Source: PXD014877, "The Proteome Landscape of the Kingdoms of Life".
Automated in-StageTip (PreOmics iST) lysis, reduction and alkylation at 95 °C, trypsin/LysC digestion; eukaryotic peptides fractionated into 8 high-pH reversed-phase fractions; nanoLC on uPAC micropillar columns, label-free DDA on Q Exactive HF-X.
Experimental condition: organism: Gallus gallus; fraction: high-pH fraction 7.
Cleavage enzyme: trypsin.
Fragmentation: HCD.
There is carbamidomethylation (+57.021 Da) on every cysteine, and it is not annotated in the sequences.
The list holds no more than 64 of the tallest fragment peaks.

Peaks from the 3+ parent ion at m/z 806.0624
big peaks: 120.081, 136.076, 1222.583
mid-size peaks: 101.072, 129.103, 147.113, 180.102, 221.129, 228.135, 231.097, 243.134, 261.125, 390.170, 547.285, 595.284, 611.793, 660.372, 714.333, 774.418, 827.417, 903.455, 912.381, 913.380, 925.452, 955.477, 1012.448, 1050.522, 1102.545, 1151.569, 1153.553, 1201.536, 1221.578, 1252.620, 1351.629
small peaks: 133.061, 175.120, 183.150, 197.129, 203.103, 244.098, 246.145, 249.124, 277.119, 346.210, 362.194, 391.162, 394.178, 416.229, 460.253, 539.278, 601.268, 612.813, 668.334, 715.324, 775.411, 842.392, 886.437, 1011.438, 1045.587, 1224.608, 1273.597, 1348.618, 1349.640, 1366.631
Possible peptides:
1. LPSTEEGIQFYTFENISNAQK (0.99)
PTMs: none
Chemical formula: C108H162N26O37
Calculated mass: 2415.1594 Da
Precursor error: +2.5 ppm
Share of listed intensity explained: 56%
Cleavages seen: 13 of 20
From protein: heme oxygenase (biliverdin-producing) (HMOX2, A0A8V0YZF8)
Species: Gallus gallus
Precursor neutral mass: 2415.165 Da
Order taken from the database: L1-G7, A19-Q20
Peak identities: 101.07 (imm(Q)), 120.08 (imm(F)), 129.10 (y1-H2O+), 136.08 (imm(Y)), 147.11 (y1+), 183.15 (a2+), 203.10 (int TE-CO), 221.13 (int TF-CO), 228.14 (int NI), 231.10 (int TE), 249.12 (int TF), 277.12 (int FE), 346.21 (y3+), 391.16 (int FEN), 460.25 (y4+), 547.29 (y5+), 660.37 (y6+), 714.33 (b7+), 774.42 (y7+), 827.42 (b8+), 886.44 (y8-NH3+), 903.46 (y8+), 955.48 (b9+), 1050.52 (y9+), 1102.55 (b10+), 1151.57 (y10+), 1349.64 (b12-NH3+)